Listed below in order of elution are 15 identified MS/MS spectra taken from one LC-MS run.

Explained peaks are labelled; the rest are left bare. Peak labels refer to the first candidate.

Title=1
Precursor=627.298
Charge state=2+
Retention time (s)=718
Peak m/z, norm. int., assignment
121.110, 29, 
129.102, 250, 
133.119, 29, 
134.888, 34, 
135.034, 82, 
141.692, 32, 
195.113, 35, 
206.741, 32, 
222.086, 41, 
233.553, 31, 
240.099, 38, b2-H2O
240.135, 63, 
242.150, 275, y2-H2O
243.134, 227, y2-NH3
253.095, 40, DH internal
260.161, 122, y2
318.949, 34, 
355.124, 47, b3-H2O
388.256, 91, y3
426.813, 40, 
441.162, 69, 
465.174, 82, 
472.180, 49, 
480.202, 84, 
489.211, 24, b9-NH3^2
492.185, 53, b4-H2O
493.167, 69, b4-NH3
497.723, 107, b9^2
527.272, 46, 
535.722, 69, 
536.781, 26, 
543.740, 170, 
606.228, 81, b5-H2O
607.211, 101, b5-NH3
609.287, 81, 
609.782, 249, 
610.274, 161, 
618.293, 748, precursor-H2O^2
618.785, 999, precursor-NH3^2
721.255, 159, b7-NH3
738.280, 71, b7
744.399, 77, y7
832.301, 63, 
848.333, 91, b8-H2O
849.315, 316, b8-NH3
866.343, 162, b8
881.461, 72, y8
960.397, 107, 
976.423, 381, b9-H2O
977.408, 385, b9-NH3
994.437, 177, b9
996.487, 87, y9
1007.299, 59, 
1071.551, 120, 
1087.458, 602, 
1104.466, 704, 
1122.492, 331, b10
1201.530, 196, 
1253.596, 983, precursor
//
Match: QEDHNGGQKQL (0.99)
Backbone bonds with an ion: 7 of 10
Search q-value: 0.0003
Protein's organism: Homo sapiens
Observed mass: 1252.581 Da

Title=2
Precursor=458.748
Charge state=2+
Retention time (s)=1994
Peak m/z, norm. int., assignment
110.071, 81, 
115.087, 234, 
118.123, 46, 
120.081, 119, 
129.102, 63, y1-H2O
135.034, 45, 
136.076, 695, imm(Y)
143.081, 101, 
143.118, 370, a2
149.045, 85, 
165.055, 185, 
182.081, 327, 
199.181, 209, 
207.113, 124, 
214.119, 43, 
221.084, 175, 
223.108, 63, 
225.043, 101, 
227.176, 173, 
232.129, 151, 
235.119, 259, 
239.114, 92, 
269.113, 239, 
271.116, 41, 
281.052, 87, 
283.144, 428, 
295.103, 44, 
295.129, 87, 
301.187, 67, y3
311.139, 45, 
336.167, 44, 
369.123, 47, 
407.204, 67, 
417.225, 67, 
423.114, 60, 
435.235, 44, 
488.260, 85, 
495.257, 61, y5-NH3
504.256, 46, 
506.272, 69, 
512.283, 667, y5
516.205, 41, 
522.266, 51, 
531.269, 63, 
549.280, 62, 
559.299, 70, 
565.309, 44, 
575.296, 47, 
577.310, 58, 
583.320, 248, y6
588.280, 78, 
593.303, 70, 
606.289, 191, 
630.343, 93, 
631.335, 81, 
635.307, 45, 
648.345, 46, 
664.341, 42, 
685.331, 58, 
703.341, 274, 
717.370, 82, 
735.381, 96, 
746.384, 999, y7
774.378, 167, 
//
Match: GIYAPNGPK (0.99)
Backbone bonds with an ion: 4 of 8
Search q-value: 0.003
Protein's organism: Homo sapiens
Observed mass: 915.481 Da
Likely also present: AAAPHTVSY [z=2] - b2 143.081, y1 182.081, b3 214.119, y2 269.113, b6 549.280, y5 606.289, b7 648.345, y6 703.341, b8 735.381, y7 774.378

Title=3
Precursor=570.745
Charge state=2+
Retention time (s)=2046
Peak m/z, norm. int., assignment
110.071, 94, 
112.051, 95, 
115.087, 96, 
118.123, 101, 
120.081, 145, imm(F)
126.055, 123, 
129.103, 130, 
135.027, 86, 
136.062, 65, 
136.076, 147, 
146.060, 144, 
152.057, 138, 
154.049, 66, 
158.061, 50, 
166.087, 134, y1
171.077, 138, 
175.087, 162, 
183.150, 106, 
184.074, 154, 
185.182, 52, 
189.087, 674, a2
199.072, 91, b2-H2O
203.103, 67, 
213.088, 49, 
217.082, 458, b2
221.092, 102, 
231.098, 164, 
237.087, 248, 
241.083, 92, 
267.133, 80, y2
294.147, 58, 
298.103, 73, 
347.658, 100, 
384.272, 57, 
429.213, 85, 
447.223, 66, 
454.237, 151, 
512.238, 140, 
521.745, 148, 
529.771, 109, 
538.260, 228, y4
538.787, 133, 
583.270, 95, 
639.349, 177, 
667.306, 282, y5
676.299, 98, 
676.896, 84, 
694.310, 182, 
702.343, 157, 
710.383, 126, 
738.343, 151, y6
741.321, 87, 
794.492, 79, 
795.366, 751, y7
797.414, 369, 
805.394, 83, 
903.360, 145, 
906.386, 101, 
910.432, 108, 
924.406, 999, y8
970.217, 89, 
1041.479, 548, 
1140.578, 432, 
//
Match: SEEGAEDRTF (0.99)
Backbone bonds with an ion: 7 of 9
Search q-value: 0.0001
Protein's organism: Homo sapiens
Observed mass: 1139.475 Da

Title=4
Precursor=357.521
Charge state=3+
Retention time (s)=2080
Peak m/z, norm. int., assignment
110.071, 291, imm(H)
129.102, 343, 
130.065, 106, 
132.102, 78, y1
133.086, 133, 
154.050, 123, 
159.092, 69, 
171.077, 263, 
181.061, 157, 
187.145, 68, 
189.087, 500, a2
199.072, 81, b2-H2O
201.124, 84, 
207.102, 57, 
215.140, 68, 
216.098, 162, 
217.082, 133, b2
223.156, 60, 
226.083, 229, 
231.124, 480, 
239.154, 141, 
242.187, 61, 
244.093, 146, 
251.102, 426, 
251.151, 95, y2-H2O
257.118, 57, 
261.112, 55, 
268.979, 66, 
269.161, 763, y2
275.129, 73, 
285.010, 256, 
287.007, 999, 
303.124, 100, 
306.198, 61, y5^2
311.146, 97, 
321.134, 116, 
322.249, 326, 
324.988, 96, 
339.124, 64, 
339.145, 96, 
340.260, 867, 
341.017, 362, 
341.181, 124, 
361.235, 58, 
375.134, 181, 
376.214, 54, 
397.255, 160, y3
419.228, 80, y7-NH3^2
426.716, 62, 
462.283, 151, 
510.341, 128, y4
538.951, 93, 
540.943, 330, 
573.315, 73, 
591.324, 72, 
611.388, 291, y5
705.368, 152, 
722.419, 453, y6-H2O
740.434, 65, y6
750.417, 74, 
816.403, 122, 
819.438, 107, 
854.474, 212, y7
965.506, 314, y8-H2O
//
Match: SENETLKHL (0.99)
Backbone bonds with an ion: 7 of 8
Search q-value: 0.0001
Protein's organism: Homo sapiens
Observed mass: 1069.541 Da

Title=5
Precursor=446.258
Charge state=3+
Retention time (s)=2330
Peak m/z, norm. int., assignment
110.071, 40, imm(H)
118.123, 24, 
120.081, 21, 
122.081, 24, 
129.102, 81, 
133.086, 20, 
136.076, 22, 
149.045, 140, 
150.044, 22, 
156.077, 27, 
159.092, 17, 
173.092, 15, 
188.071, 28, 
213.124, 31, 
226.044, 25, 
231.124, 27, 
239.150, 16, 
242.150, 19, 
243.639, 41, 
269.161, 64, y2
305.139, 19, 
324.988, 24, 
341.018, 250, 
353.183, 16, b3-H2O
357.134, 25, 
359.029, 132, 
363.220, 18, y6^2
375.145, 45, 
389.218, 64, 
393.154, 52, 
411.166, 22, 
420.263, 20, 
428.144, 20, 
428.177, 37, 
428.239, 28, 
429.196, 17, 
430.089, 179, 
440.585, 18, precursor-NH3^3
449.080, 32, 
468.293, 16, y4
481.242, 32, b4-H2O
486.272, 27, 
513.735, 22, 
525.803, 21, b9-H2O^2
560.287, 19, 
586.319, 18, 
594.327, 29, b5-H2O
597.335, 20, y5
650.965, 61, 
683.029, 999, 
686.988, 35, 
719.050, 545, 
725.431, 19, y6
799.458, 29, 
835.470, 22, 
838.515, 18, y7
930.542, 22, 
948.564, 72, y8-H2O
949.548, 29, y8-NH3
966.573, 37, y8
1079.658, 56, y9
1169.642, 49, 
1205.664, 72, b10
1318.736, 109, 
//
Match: QEIQLKEAKHI (0.90)
Backbone bonds with an ion: 8 of 10
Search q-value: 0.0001
Observed mass: 1335.752 Da

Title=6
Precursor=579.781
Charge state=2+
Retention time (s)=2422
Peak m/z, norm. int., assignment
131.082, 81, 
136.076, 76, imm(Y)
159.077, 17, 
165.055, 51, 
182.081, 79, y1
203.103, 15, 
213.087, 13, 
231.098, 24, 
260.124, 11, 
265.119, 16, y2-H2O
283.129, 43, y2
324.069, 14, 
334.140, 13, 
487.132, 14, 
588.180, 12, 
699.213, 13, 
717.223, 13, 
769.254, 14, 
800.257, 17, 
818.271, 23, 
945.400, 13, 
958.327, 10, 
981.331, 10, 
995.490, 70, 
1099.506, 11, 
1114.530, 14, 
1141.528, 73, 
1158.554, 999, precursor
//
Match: RESERAFTY (0.90)
Backbone bonds with an ion: 2 of 8
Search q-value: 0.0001
Protein's organism: Homo sapiens
Observed mass: 1157.547 Da

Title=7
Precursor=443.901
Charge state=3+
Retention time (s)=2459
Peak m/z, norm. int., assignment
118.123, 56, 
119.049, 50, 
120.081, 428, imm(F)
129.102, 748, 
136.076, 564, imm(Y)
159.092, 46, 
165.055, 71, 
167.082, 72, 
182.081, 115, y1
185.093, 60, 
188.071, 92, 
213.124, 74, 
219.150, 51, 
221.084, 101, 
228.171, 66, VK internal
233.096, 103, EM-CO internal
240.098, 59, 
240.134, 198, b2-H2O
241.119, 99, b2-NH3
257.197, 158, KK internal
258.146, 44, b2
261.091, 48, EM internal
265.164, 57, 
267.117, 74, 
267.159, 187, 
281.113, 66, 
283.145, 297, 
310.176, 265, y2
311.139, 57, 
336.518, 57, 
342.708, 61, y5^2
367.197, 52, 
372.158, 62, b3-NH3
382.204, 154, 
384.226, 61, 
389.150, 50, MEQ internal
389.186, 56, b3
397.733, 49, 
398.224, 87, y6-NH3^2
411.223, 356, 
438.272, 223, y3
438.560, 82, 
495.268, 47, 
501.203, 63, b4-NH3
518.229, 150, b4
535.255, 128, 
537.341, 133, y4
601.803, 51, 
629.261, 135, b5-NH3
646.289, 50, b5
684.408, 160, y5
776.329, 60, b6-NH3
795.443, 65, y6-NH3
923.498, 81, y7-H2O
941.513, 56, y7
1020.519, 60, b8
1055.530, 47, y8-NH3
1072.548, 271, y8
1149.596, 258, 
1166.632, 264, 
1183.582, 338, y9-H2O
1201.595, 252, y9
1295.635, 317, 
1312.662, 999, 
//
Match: KEMEQFVKKY (0.99)
Backbone bonds with an ion: 9 of 9
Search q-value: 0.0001
Protein's organism: Homo sapiens
Observed mass: 1328.681 Da

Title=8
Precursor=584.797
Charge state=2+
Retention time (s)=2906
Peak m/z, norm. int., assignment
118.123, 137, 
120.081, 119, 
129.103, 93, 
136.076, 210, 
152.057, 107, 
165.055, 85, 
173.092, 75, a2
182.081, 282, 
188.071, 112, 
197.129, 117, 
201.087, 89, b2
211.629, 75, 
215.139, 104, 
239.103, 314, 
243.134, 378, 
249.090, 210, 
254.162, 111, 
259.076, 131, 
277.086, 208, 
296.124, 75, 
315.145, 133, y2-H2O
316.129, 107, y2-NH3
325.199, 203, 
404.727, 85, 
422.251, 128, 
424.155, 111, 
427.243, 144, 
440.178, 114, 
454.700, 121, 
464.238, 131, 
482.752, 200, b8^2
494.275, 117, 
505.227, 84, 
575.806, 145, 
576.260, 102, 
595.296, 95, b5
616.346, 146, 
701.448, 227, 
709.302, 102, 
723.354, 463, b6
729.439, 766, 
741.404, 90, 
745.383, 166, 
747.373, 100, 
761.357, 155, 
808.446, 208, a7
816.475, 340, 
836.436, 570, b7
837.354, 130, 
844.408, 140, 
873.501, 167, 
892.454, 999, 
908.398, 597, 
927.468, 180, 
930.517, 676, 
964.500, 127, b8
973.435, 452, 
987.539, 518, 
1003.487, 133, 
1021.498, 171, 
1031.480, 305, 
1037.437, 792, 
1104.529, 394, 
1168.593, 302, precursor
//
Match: AERHTQIQW (0.90)
Backbone bonds with an ion: 5 of 8
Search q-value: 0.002
Protein's organism: Homo sapiens
Observed mass: 1167.579 Da
Likely also present: RPAPPPISGGGY [z=2] - y1 182.081, y2 239.103, b2 254.162, y3 296.124, b3 325.199, b4 422.251, y5 440.178, b7 729.439, y8 747.373, b8 816.475, b9 873.501, b10 930.517, b11 987.539

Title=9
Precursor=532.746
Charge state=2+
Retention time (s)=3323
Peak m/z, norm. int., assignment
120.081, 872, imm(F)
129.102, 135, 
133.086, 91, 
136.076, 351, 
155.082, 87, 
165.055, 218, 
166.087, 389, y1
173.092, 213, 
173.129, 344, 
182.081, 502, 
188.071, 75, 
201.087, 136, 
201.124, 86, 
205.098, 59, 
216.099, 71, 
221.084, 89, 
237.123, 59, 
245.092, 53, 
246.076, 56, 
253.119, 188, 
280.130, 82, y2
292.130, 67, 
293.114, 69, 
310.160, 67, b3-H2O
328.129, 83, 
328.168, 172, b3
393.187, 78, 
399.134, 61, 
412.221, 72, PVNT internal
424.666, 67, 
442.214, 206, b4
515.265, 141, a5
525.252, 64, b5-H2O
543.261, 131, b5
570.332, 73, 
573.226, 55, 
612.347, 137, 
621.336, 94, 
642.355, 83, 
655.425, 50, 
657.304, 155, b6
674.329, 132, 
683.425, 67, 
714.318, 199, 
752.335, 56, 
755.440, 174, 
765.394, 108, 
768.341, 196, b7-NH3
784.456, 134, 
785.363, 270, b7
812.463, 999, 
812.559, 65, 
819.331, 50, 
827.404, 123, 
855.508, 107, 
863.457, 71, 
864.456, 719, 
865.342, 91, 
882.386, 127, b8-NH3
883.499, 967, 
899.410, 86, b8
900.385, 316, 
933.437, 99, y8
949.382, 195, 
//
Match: MPVNTNQNF (0.99)
Backbone bonds with an ion: 7 of 8
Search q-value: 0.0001
Protein's organism: Homo sapiens
Observed mass: 1063.477 Da

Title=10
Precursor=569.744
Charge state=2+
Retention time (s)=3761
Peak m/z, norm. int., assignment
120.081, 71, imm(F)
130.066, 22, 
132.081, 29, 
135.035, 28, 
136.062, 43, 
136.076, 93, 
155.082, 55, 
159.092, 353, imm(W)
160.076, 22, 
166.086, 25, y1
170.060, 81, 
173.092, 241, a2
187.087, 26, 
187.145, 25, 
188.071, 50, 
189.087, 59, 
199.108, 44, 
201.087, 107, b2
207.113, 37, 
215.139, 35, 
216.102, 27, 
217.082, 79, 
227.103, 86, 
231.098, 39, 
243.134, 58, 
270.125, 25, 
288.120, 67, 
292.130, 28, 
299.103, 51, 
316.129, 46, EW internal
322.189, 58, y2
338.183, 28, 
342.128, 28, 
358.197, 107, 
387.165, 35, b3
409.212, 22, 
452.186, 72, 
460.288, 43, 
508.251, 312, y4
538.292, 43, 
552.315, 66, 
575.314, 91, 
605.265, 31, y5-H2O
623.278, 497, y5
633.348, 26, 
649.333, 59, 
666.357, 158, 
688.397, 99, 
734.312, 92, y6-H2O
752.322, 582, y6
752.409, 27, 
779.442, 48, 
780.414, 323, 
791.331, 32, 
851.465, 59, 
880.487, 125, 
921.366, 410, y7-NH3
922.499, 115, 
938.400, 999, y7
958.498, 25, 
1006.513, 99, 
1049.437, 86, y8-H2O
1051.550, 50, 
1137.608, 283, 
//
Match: AEWEDGERF (0.99)
Backbone bonds with an ion: 6 of 8
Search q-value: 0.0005
Protein's organism: Homo sapiens
Observed mass: 1137.473 Da
Likely also present: SEAYIDARTL [z=2] - b2 217.082, b3 288.120, y4 460.288, y5 575.314, y6 688.397, y7 851.465, y8 922.499

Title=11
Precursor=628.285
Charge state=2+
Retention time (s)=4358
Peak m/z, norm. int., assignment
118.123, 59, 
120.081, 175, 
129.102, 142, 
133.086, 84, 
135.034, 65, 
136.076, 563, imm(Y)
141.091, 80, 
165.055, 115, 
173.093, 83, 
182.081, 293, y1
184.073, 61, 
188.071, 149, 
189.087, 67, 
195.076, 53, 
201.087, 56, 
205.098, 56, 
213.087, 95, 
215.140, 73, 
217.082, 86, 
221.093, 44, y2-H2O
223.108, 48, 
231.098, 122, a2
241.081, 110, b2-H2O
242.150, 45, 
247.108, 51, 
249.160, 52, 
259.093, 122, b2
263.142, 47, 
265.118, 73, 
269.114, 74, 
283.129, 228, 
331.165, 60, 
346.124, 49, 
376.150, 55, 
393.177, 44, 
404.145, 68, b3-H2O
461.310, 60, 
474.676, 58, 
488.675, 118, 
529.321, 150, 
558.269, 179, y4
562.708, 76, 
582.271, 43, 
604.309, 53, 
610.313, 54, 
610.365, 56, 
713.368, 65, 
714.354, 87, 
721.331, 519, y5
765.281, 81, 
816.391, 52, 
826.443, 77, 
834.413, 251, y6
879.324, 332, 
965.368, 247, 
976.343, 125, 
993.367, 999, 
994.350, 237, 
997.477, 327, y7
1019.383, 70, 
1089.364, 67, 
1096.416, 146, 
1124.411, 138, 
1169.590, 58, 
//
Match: EEYLYRYGY (0.99)
Backbone bonds with an ion: 5 of 8
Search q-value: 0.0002
Protein's organism: Homo sapiens
Observed mass: 1254.555 Da

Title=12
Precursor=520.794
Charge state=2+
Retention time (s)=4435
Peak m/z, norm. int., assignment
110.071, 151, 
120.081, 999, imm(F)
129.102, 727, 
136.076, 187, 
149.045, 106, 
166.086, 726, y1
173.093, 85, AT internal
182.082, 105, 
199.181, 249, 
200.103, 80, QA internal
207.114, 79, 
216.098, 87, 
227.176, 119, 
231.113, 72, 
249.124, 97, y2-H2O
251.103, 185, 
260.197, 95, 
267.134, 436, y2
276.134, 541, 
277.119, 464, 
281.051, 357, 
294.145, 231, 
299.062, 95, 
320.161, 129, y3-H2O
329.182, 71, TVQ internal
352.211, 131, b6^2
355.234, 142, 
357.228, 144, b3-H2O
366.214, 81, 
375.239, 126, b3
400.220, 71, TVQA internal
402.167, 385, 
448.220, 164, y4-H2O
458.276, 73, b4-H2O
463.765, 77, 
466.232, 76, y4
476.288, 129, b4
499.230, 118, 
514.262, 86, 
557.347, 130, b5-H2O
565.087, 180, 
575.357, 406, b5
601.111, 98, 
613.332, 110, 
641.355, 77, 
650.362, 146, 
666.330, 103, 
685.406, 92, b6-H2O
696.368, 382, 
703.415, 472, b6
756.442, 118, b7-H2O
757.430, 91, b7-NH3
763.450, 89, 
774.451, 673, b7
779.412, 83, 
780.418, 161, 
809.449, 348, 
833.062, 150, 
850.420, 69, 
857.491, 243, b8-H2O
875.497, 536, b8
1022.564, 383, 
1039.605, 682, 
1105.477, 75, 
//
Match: KFVTVQATF (0.99)
Backbone bonds with an ion: 6 of 8
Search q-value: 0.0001
Protein's organism: Homo sapiens
Observed mass: 1039.573 Da

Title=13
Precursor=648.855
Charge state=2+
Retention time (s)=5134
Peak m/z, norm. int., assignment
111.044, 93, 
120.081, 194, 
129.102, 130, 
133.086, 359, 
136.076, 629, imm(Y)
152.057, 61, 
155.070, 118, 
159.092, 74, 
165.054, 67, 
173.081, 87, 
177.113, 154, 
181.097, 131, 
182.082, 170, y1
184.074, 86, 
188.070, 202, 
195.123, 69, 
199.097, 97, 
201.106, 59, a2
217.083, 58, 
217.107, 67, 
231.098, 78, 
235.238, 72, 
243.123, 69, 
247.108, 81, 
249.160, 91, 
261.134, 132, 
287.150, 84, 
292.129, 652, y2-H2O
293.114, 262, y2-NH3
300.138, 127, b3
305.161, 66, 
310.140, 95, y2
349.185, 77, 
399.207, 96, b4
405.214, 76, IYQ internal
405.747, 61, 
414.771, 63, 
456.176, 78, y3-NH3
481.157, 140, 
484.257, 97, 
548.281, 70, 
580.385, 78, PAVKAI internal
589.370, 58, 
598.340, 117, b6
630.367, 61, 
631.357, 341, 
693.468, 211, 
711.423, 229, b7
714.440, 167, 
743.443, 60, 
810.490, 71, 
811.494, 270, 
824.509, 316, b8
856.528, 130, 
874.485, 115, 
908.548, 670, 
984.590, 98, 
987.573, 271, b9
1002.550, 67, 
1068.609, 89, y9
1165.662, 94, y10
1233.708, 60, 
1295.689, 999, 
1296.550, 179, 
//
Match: MPAVKAIIYQY (0.99)
Backbone bonds with an ion: 9 of 10
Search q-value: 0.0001
Protein's organism: Homo sapiens
Observed mass: 1295.695 Da

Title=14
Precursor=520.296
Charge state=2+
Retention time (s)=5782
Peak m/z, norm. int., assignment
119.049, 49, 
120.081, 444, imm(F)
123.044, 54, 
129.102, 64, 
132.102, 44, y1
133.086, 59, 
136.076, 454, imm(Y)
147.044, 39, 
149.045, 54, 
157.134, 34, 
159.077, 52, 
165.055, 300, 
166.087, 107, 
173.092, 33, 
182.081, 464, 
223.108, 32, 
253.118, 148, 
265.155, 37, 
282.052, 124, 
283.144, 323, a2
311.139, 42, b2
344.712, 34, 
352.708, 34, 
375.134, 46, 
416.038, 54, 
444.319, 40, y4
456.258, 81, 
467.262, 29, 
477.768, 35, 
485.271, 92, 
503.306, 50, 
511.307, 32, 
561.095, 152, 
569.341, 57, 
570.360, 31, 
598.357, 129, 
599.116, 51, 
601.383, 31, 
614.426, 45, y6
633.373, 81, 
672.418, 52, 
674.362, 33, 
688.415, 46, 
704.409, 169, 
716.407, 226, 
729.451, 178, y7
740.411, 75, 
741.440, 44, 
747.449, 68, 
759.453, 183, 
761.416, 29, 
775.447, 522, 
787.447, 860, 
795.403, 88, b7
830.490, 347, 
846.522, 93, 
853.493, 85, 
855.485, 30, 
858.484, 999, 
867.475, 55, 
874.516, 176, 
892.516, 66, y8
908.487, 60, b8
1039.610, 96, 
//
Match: FYDGIKAIL (0.99)
Backbone bonds with an ion: 6 of 8
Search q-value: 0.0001
Protein's organism: Homo sapiens
Observed mass: 1038.577 Da
Likely also present: DAIRLFAAY [z=2] - y1 182.081, y2 253.118, b4 456.258, b5 569.341, b6 716.407, y6 740.411, b7 787.447, y7 853.493, b8 858.484

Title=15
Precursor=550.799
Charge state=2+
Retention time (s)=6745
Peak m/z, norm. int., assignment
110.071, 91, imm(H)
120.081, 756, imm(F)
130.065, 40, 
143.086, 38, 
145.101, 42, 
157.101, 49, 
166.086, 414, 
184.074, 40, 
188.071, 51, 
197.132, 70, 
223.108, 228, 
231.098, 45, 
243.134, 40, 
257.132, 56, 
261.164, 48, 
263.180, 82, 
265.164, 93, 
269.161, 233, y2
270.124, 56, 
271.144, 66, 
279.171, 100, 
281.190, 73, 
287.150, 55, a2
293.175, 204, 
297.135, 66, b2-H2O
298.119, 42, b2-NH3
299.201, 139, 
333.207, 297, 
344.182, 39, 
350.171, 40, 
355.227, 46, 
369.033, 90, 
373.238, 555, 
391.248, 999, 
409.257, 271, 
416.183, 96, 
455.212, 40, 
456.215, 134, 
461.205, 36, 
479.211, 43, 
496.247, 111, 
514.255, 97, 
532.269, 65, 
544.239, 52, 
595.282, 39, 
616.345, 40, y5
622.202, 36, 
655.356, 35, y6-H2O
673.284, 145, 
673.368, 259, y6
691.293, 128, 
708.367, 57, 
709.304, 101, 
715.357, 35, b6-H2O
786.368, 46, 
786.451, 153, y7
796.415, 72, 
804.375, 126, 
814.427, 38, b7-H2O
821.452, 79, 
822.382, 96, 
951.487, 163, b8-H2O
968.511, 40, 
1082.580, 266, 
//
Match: QWLGFTVHI (0.99)
Backbone bonds with an ion: 4 of 8
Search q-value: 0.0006
Protein's organism: Homo sapiens
Observed mass: 1099.583 Da

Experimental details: The biological source of the sample is Homo sapiens. Conditions of this sample: material: primary tumor tissue (sigmoid colon); clinical group: colon adenocarcinoma; extract: HLA class I peptides (W6/32 immunoprecipitation). The samples were not digested with a protease. Spectrometer: Orbitrap Ascend.